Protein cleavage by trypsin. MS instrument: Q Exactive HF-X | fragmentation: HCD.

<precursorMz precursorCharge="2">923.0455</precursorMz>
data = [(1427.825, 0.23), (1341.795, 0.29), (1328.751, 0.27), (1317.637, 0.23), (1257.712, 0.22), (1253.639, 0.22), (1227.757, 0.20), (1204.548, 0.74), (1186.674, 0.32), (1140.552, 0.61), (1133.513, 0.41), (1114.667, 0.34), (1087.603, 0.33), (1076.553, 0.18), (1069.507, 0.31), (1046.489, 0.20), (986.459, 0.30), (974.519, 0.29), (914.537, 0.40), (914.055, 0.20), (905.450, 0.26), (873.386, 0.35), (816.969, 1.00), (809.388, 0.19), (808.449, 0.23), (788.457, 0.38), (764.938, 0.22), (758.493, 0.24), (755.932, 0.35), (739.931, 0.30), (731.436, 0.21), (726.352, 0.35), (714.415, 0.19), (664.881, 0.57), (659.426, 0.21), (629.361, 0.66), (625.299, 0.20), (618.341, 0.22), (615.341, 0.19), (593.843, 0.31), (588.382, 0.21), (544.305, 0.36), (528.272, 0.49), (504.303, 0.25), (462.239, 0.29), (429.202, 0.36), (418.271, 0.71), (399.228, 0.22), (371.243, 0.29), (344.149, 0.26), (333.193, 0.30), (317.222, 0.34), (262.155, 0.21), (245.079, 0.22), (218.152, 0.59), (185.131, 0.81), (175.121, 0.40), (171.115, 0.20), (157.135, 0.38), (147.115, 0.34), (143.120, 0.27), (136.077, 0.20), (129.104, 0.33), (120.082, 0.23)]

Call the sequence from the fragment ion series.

Precursor m/z = 923.0455, charge = 2+, neutral mass = 1844.076 Da.

Series: y; read from: C-terminus; start: water plus a proton (19.018):
y1 147.115: +128.097 = K
y2 218.152: +71.037 = A
y3 317.222: +99.070 = V
y4 418.271: +101.049 = T
y6 588.382: +170.111 = a gap that could be A + V, or G + L/I
y8 758.493: +170.111 = a gap that could be A + V, or G + L/I
y? 1114.667: +356.174 = a gap of unknown composition
y? 1227.757: +113.090 = L/I
y? 1341.795: +114.038 = N
Gap from the last y ion to MH+: 503.29 = a gap of unknown composition

b ions read from the N-terminal end; the starting point is a proton (1.007):
b? 504.303: +503.296 = a gap of unknown composition
b? 618.341: +114.038 = N
b? 731.436: +113.095 = L/I
b? 974.519: +243.083 = a gap that could be D + Q, or E + N, or G + W
b? 1087.603: +113.084 = L/I
b? 1186.674: +99.071 = V
b? 1257.712: +71.038 = A
b? 1328.751: +71.039 = A
b? 1427.825: +99.074 = V

Combined: [503.296]NL[243.083]LVAAVTVAK. These steps give only the mass of each gap. Read L as L or I.

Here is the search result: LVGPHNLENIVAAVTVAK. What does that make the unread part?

503.296 Da is LVGPH, whose residues add up to 503.286.
243.083 Da is EN, whose residues add up to 243.086.
Calculated mass 1844.052 Da; observed 1844.076 Da.

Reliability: 99%
Matched peaks: 816.969 [y16^2]; 418.271 [y4]; 629.361 [b12^2]; 218.152 [y2]; 664.881 [b13^2]; 914.537 [p-NH3^2]; 788.457 [y15^2]; 544.305 [b10^2]; 755.932 [b15-H2O^2]; 147.115 [y1]; 317.222 [y3]; 1114.667 [y11]; 129.104 [y1-H2O]; 1087.603 [b10]; 1186.674 [b11]; 593.843 [b11^2]; 739.931 [y14^2]; 1341.795 [y13]; 974.519 [b9]; 1328.751 [b13]; 143.120 [internal VA-CO]; 504.303 [b5]; 758.493 [y8]; 1427.825 [b14]; 808.449 [y16-NH3^2]; 618.341 [b6]; 764.938 [b15^2]; 1257.712 [b12]; 588.382 [y6]; 731.436 [b7]; 1227.757 [y12]; 171.115 [internal VA]; 714.415 [b14^2]
Probably co-isolated: ALVDEIAM[Oxidation]LM[Oxidation]TYEASR, charge 2, m/z 922.95; its peaks: 175.121 [y1]; 185.131 [b2]; 262.155 [y2]; 333.193 [y3]; 399.228 [b4]; 462.239 [y4]; 528.272 [b5]; 625.299 [y5]; 726.352 [y6]; 873.386 [y7]; 1133.513 [y9]; 1204.548 [y10]; 1317.637 [y11]